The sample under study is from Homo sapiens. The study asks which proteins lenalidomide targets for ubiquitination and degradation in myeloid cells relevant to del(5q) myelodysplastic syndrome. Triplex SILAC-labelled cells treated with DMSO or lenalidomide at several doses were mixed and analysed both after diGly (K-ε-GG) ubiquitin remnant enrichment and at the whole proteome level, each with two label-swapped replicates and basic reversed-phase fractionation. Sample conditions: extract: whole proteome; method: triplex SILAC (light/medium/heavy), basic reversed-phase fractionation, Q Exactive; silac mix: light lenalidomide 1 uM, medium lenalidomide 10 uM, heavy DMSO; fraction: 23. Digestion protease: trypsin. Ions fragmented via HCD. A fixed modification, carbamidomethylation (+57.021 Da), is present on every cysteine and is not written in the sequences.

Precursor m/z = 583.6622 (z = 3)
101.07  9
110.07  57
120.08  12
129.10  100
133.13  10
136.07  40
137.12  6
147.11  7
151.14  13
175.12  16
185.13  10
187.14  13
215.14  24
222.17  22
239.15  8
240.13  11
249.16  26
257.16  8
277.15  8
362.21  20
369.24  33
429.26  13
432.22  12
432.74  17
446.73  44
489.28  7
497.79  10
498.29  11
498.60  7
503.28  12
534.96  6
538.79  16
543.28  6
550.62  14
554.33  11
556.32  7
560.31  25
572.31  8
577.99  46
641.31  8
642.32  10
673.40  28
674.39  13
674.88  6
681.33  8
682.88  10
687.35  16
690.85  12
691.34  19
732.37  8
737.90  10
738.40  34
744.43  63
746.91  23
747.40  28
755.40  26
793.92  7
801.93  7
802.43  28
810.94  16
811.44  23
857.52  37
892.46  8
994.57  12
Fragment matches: 175.12 [y1] | 432.22 [y3] | 560.31 [y4] | 673.40 [y5] | 744.43 [y6] | 857.52 [y7] | 429.26 [y7^2] | 994.57 [y8] | 497.79 [y8^2] | 554.33 [y9^2] | 682.88 [y11^2] | 746.91 [y12^2] | 810.94 [y13^2] | 257.16 [b2] | 642.32 [b5] | 755.40 [b6] | 892.46 [b7] | 446.73 [b7^2] | 503.28 [b8^2] | 538.79 [b9^2] | 543.28 [y4-NH3] | 489.28 [y8-NH3^2] | 737.90 [y12-H2O^2] | 738.40 [y12-NH3^2] | 801.93 [y13-H2O^2] | 802.43 [y13-NH3^2] | 239.15 [b2-H2O] | 240.13 [b2-NH3] | 120.08 [b2-H2O^2] | 577.99 [precursor-NH3^3] | 185.13 [int. LA] | 101.07 [Imm-Q] | 110.07 [Imm-H] | 498.29 [y8^2 M+1] | 811.44 [y13^2 M+1]
ID: KQQQELHLALKQER [99%]
Monoisotopic mass: 1747.9693 Da; Source protein: Ribosomal RNA processing protein 36 homolog (RRP36, Q96EU6); Protein positions: 186-199; Organism: Homo sapiens; Measured neutral mass: 1747.965 Da